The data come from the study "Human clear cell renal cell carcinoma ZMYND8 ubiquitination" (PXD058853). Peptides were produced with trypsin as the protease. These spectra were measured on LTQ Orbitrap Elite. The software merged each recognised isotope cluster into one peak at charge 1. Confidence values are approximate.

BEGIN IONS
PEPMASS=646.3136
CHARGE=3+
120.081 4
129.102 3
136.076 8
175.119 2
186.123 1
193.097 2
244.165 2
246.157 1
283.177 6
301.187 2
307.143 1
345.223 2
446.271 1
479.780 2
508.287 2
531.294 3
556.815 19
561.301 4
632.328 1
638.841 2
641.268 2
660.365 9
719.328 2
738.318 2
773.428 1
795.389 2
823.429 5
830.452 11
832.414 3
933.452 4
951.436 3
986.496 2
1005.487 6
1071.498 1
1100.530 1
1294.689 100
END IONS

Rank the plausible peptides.
1. MIHSGDPVNYYVDTAVR 0.99

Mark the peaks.
imm(Y) (136.076) | y1 (175.119) | y3 (345.223) | y4 (446.271) | y5 (561.301) | b6 (641.268) | y6 (660.365) | b7 (738.318) | y7 (823.429) | b9 (951.436) | y8 (986.496) | y9 (1100.530)

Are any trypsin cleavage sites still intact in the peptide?
None present.